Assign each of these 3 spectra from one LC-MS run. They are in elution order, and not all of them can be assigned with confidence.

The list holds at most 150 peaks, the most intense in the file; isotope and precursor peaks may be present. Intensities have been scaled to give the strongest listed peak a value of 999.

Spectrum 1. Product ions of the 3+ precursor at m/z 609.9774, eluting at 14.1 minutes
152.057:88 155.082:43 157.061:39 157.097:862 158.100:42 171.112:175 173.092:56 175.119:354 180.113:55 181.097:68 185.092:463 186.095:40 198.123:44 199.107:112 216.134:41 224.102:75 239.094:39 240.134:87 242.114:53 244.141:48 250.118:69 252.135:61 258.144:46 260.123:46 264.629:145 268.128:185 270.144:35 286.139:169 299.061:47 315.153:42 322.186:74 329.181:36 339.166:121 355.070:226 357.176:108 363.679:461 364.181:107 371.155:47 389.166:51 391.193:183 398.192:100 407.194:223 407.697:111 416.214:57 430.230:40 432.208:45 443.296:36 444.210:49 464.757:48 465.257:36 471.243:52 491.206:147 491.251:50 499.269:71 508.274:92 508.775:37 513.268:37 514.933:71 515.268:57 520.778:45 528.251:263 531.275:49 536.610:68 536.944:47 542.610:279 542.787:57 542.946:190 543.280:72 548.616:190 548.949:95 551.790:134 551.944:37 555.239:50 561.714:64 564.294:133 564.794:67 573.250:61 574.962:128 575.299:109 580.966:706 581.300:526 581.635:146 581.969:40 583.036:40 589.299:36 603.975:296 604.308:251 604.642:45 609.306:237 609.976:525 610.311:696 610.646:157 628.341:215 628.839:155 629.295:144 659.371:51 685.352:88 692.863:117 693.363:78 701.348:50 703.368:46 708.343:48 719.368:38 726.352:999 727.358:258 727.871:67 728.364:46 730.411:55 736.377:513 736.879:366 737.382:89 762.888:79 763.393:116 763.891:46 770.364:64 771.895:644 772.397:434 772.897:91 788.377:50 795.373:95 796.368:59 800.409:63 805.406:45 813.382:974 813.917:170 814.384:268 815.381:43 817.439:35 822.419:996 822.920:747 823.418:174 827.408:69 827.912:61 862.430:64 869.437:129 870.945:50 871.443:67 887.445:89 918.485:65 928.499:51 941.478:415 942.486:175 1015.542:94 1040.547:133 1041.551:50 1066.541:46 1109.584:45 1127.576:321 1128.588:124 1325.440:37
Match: SPTASEKSVKSPTHSER (99%)
Intensity explained: 85%
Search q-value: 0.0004
Measured neutral mass: 1826.910 Da
Order not shown by the fragments: none
Peak assignments: 155.08 internal TA-H2O, 157.10 a_2, 158.10 a_2 isotope, 171.11 internal PT-CO, 173.09 internal TA, 175.12 y_1, 181.10 internal PT-H2O, 185.09 b_2, 186.10 b_2 isotope, 198.12 internal KS-H2O, 199.11 internal PT, 216.13 internal KS, 242.11 internal TAS-H2O, 252.14 internal PTA-H2O, 258.14 a_3, 260.12 internal TAS, 264.63 y_4^2, 268.13 b_3-H2O, 270.14 internal PTA, 286.14 b_3, 315.15 y_5^2, 329.18 a_4, 339.17 b_4-H2O, 357.18 b_4, 363.68 y_6^2, 364.18 y_6^2 isotope, 389.17 internal TASE, 391.19 y_3, 398.19 y_7-H2O^2, 407.19 y_7^2, 407.70 y_7^2 isotope, 416.21 a_5, 432.21 internal SEKS, 443.30 internal KSVK, 444.21 b_5, 471.24 y_8^2, 499.27 b_10-H2O^2, 508.27 b_10^2, 508.78 b_10^2 isotope, 514.93 y_14^3, 515.27 y_14^3 isotope, 520.78 y_9^2, 528.25 y_4, 542.79 b_11-H2O^2, 548.62 y_15^3, 548.95 y_15^3 isotope, 551.79 b_11^2, 555.24 b_6-H2O, 564.29 y_10^2, 564.79 y_10^2 isotope, 573.25 b_6, 580.97 y_16^3, 581.30 y_16^3 isotope, 581.64 y_16^3 2nd isotope, 581.97 y_16^3 3rd isotope, 603.98 precursor-H2O^3, 604.31 precursor-H2O^3 isotope, 604.64 precursor-H2O^3 2nd isotope, 609.98 precursor^3, 610.31 precursor^3 isotope, 610.65 precursor^3 2nd isotope, 628.34 y_11^2, 628.84 y_11^2 isotope, 629.30 y_5, 692.86 y_12^2, 693.36 y_12^2 isotope, 701.35 b_7, 708.34 y_6-H2O, 719.37 b_14^2, 726.35 y_6, 727.36 y_6 isotope, 727.87 y_13-NH3^2, 728.36 y_6 2nd isotope, 736.38 y_13^2, 736.88 y_13^2 isotope, 737.38 y_13^2 2nd isotope, 762.89 b_15^2, 763.39 b_15^2 isotope, 763.89 b_15^2 2nd isotope, 770.36 b_8-H2O, 771.90 y_14^2, 772.40 y_14^2 isotope, 772.90 y_14^2 2nd isotope, 788.38 b_8, 795.37 y_7-H2O, 813.38 y_7, 814.38 y_7 isotope, 815.38 y_7 2nd isotope, 822.42 y_15^2, 822.92 y_15^2 isotope, 823.42 y_15^2 2nd isotope, 827.41 b_16^2, 827.91 b_16^2 isotope, 862.43 y_16-NH3^2, 869.44 b_9-H2O, 870.95 y_16^2, 871.44 y_16^2 isotope, 887.45 b_9, 941.48 y_8, 942.49 y_8 isotope, 1015.54 b_10, 1040.55 y_9, 1041.55 y_9 isotope, 1127.58 y_10, 1128.59 y_10 isotope

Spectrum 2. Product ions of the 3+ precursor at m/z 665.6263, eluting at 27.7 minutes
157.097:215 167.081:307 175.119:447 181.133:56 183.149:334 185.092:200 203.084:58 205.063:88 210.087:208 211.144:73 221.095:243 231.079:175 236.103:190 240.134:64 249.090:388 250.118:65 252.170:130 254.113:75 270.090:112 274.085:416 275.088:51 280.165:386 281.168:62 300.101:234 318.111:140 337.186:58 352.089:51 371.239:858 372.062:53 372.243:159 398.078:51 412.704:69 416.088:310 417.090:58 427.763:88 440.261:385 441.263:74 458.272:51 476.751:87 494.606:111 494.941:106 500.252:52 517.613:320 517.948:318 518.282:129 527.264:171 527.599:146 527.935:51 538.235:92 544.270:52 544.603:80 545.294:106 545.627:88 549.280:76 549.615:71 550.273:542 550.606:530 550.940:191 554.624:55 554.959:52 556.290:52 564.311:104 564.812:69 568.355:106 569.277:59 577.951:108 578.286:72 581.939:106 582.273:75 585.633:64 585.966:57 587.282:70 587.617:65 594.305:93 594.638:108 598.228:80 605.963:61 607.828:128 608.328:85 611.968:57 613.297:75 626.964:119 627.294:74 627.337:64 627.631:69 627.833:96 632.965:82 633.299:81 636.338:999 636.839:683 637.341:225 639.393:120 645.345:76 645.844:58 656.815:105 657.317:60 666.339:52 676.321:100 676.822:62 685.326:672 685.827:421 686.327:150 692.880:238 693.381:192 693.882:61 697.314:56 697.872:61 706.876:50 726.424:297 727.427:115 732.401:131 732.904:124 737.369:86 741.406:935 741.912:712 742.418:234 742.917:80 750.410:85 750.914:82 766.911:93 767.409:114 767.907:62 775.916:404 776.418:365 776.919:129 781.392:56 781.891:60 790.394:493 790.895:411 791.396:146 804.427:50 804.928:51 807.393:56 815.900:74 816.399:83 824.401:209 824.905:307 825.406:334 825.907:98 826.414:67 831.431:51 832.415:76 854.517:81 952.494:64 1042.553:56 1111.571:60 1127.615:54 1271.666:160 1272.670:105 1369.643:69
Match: M[Oxidation]TS[Phospho]PIGSGSEKSAKS[Phospho]PVR (99%)
Intensity explained: 60%
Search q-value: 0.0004
Measured neutral mass: 1993.857 Da
Order not shown by the fragments: M1-T2, P4-I5, G8-E10, A13-K14, P16-V17
Peak assignments: 175.12 y_1, 183.15 internal PI-CO, 185.09 b_2-CH4SO, 211.14 internal PI, 221.10 a_2, 231.08 b_2-H2O, 249.09 b_2, 318.11 b_3-H3PO4, 352.09 b_3-CH4SO, 371.24 y_3, 372.24 y_3 isotope, 398.08 b_3-H2O, 412.70 y_7^2, 416.09 b_3, 417.09 b_3 isotope, 427.76 y_8-H3PO4^2, 440.26 y_4-H3PO4, 441.26 y_4-H3PO4 isotope, 476.75 y_8^2, 527.26 y_15^3, 527.60 y_15^3 isotope, 527.94 y_15^3 2nd isotope, 538.24 y_4, 564.31 y_11-H3PO4^2, 564.81 y_11-H3PO4^2 isotope, 568.36 y_5-H3PO4, 607.83 y_12-H3PO4^2, 608.33 y_12-H3PO4^2 isotope, 613.30 y_11^2, 632.97 precursor-H3PO4^3, 633.30 precursor-H3PO4^3 isotope, 636.34 y_13-H3PO4^2, 636.84 y_13-H3PO4^2 isotope, 637.34 y_13-H3PO4^2 2nd isotope, 639.39 y_6-H3PO4, 656.82 y_12^2, 657.32 y_12^2 isotope, 676.32 y_13-H2O^2, 676.82 y_13-H2O^2 isotope, 685.33 y_13^2, 685.83 y_13^2 isotope, 686.33 y_13^2 2nd isotope, 692.88 y_14-H3PO4^2, 693.38 y_14-H3PO4^2 isotope, 693.88 y_14-H3PO4^2 2nd isotope, 726.42 y_7-H3PO4, 727.43 y_7-H3PO4 isotope, 737.37 y_6, 741.41 y_15-H3PO4^2, 741.91 y_15-H3PO4^2 isotope, 742.42 y_15-H3PO4^2 2nd isotope, 742.92 y_15-H3PO4^2 3rd isotope, 781.39 y_15-H2O^2, 781.89 y_15-H2O^2 isotope, 790.39 y_15^2, 790.90 y_15^2 isotope, 791.40 y_15^2 2nd isotope, 824.40 y_7, 824.91 y_16-H3PO4^2, 825.41 y_16-H3PO4^2 isotope, 825.91 y_16-H3PO4^2 2nd isotope, 826.41 y_16-H3PO4^2 3rd isotope, 854.52 y_8-H3PO4, 952.49 y_8, 1127.62 y_11-H3PO4, 1271.67 y_13-H3PO4, 1272.67 y_13-H3PO4 isotope, 1369.64 y_13

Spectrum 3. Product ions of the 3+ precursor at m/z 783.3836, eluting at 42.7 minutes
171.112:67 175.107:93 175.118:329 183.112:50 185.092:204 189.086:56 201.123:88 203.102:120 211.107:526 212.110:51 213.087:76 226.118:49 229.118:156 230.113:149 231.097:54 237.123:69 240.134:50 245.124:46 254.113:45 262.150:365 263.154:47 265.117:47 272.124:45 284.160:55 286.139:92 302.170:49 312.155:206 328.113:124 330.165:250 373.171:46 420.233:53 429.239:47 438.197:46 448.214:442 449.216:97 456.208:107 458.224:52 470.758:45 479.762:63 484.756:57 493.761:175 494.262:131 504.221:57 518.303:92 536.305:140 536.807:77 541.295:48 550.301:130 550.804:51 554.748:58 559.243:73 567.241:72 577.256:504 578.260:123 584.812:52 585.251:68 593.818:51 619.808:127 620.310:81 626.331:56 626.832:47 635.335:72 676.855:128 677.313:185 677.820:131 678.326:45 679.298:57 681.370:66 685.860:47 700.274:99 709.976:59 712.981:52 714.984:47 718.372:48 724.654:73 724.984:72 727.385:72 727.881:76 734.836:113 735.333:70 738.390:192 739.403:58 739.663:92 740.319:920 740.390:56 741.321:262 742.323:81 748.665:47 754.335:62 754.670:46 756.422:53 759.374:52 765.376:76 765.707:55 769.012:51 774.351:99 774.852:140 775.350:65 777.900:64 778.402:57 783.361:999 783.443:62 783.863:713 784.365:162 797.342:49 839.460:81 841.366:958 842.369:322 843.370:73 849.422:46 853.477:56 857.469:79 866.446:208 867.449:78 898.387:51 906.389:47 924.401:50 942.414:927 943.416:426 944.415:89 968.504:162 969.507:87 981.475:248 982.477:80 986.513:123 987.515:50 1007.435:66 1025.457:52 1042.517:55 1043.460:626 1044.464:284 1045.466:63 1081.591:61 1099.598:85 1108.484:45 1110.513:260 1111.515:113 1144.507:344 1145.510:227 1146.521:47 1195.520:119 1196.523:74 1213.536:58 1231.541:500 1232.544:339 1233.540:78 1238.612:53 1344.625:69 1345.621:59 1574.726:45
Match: no confident match
Measured neutral mass: 2347.129 Da

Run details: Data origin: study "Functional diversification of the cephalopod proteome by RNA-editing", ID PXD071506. Species listed for the study: Homo sapiens and Doryteuthis pealeii. Protease: trypsin. Note that the data were acquired on Orbitrap Exploris 480 with HCD fragmentation.